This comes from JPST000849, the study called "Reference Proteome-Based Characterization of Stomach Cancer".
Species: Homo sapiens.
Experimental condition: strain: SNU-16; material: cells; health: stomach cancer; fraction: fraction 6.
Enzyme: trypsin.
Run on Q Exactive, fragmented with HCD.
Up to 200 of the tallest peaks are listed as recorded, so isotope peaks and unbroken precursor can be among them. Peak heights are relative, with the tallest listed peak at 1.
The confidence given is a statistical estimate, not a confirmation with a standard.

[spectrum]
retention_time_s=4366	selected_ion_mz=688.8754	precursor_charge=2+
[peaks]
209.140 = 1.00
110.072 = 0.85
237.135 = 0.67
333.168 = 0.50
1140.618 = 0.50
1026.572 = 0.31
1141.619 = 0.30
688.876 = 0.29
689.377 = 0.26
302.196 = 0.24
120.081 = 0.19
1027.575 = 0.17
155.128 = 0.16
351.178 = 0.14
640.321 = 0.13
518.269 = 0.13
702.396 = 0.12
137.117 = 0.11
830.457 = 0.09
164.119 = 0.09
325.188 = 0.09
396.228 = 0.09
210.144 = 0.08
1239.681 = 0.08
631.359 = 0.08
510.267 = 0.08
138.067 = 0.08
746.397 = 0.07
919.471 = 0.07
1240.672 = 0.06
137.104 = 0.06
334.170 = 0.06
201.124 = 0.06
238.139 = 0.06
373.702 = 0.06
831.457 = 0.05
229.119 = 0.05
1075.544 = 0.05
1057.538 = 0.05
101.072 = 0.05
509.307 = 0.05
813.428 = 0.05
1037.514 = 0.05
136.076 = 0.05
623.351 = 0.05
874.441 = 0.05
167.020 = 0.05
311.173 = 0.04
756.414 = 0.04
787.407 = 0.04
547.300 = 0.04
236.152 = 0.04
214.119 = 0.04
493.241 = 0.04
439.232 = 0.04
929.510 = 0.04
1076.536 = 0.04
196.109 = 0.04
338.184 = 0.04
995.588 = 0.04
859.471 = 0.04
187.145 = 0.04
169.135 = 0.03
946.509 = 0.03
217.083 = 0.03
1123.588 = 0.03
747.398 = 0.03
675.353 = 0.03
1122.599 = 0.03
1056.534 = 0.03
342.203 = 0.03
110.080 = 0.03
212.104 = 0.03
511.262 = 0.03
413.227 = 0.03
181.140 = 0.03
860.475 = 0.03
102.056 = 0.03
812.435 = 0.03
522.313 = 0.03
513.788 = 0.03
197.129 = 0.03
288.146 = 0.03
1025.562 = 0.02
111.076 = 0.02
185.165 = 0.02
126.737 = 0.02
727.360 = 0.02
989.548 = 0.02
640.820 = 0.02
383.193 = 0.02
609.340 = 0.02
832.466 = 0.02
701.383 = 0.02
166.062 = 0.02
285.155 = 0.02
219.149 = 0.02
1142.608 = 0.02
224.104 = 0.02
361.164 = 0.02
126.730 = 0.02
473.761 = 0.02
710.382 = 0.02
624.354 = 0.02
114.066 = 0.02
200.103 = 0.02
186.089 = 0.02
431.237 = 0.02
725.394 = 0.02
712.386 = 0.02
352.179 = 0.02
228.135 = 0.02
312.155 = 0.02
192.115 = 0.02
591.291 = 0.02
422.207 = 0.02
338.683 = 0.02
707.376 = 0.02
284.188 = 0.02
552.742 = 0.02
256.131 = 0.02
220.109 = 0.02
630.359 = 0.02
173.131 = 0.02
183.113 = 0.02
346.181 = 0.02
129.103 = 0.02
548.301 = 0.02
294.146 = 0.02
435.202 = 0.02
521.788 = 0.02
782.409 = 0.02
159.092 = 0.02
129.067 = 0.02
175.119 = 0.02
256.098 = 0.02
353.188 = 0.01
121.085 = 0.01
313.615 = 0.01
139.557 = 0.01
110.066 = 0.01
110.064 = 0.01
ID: HVNPVQALSEFK[Label:13C(6)15N(2)]
Confidence in the match: 99%
Elemental formula: C56[13C]6H97N15[15N]2O18; Calculated mass: 1375.7339 Da; Protein match: Catenin alpha-1 (CTNNA1, P35221); Protein positions: 890-901; Neutral mass: 1375.736 Da
Peak annotations:
m/z 101.07: Imm-Q
m/z 102.06: Imm-E
m/z 110.07: Imm-H
m/z 111.08: Imm-H iso1
m/z 120.08: Imm-F
m/z 121.09: Imm-F iso1
m/z 137.12: y1-H2O
m/z 155.13: y1
m/z 169.14: internal PV-CO
m/z 173.13: internal LS-CO
m/z 183.11: internal LS-H2O
m/z 197.13: internal PV
m/z 200.10: internal QA
m/z 201.12: internal LS
m/z 209.14: a2
m/z 210.14: a2 iso1
m/z 212.10: internal NP
m/z 214.12: internal VN
m/z 217.08: internal SE
m/z 228.14: internal VQ
m/z 237.14: b2
m/z 238.14: b2 iso1
m/z 302.20: y2
m/z 311.17: internal VNP
m/z 325.19: internal PVQ
m/z 333.17: b3-H2O
m/z 334.17: b3-H2O iso1
m/z 338.18: b6²⁺
m/z 338.68: b6²⁺ iso1
m/z 351.18: b3
m/z 352.18: b3 iso1
m/z 373.70: b7²⁺
m/z 396.23: internal PVQA
m/z 413.23: y3-H2O
m/z 431.24: y3
m/z 439.23: internal NPVQ
m/z 473.76: b9²⁺
m/z 509.31: internal PVQAL
m/z 513.79: y9²⁺
m/z 518.27: y4
m/z 547.30: b5
m/z 548.30: b5 iso1
m/z 631.36: y5
m/z 675.35: b6
m/z 688.88: parent²⁺
m/z 689.38: parent²⁺ iso1
m/z 702.40: y6
m/z 746.40: b7
m/z 747.40: b7 iso1
m/z 812.44: y7-H2O
m/z 813.43: y7-NH3
m/z 830.46: y7
m/z 831.46: y7 iso1
m/z 832.47: y7 iso2
m/z 859.47: b8
m/z 860.48: b8 iso1
m/z 929.51: y8
m/z 946.51: b9
m/z 1026.57: y9
m/z 1027.58: y9 iso1
m/z 1057.54: b10-H2O
m/z 1075.54: b10
m/z 1122.60: y10-H2O
m/z 1123.59: y10-NH3
m/z 1140.62: y10
m/z 1141.62: y10 iso1
m/z 1239.68: y11